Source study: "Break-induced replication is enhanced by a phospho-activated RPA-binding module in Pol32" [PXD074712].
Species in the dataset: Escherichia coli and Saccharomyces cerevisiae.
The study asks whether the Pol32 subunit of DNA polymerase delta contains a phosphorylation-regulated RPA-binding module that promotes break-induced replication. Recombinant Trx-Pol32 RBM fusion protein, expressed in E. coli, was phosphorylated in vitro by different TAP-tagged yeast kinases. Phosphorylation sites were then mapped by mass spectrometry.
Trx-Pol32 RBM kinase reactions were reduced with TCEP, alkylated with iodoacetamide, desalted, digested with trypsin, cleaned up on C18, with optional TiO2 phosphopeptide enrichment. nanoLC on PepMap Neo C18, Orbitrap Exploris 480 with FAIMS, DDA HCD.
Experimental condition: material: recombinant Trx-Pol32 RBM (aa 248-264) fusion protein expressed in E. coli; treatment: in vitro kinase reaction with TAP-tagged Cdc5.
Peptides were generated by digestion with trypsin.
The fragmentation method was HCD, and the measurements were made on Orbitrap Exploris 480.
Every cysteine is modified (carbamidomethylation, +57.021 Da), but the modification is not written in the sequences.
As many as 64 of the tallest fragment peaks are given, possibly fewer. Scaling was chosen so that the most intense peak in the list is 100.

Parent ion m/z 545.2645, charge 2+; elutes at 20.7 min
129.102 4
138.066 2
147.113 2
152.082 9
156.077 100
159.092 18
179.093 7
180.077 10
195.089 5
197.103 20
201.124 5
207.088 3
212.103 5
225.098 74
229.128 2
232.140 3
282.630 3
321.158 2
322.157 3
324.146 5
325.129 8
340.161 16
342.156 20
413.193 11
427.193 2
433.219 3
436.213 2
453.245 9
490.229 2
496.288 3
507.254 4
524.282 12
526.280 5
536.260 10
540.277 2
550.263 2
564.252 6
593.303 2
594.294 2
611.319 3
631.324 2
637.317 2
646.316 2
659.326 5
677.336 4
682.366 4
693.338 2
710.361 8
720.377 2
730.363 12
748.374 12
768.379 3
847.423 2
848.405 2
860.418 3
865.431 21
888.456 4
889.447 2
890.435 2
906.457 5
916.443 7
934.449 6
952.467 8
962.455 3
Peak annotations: 156.077 y1, 342.156 y2, 413.193 y3, 526.280 y4, 768.379 y6, 865.431 y7, 433.219 y7++, 952.467 y8, 225.098 b2, 564.252 b5, 282.630 b5++, 677.336 b6, 748.374 b7, 934.449 b8, 138.066 y1-H2O, 324.146 y2-H2O, 848.405 y7-NH3, 207.088 b2-H2O, 659.326 b6-H2O, 730.363 b7-H2O, 916.443 b8-H2O, 197.103 a2, 720.377 a7, 906.457 a8, 536.260 precursor-H2O++, 212.103 internal PN, 340.161 internal PNQ, 427.193 internal SPNQ, 453.245 internal PNQL, 524.282 internal PNQLA, 710.361 internal PNQLAW, 159.092 immonium W
Assignment: HSPNQLAWH
Confidence in the match: secure
Next best: nothing close
Mods: none | Chemical formula: C49H68N16O13 | Theoretical neutral mass: 1088.5152 Da | Precursor mass error: -0.7 ppm | Explained intensity: 79% | Protein's organism: Escherichia coli | Measured neutral mass: 1088.514 Da | Order taken from the database: N4-Q5